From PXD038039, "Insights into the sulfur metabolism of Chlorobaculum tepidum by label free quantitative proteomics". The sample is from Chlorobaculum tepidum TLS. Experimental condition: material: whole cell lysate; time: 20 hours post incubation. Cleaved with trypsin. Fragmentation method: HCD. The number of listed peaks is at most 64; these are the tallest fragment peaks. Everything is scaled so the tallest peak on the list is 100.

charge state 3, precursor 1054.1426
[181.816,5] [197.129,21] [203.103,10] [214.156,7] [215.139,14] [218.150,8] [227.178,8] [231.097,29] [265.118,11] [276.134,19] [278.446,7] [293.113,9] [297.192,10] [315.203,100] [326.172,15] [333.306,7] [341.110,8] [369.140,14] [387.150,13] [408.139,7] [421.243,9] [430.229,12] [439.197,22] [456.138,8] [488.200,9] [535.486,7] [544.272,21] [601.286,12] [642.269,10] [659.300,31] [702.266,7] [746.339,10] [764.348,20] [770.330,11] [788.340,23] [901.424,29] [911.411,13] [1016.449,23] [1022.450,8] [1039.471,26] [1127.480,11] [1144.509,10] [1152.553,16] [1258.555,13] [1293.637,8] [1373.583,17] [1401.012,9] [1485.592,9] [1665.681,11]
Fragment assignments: 197.129: b2-H2O, 203.103: TE-CO internal, 215.139: b2, 218.150: y2, 231.097: TE internal, 265.118: EY-CO internal, 276.134: FQ internal, 293.113: EY internal, 297.192: y3-H2O, 315.203: y3, 326.172: b3-H2O, 369.140: EEQ-H2O internal, 387.150: EEQ internal, 408.139: YED internal, 430.229: y4, 439.197: QYF internal, 488.200: TEEQ internal, 544.272: y5, 601.286: b5, 642.269: y6-NH3, 659.300: y6, 746.339: b6-H2O, 764.348: b6, 770.330: y7-H2O, 788.340: y7, 901.424: y8, 911.411: b7, 1016.449: y9, 1022.450: b8-NH3, 1039.471: b8, 1127.480: y10-NH3, 1144.509: y10, 1152.553: b9, 1258.555: y11, 1373.583: y12, 1485.592: y13-NH3, 1665.681: y14
Proposed sequence: LTEEQYFQIITEYEDNQDLEDNDPAK
Probability: 99%
Modified residues: none | Chemical formula: C137H202N32O54 | Share of listed intensity explained: 88% | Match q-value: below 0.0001 | Protein match: DNA-directed RNA polymerase subunit beta' (rpoC, Q8KG14) | Neutral mass: 3159.406 Da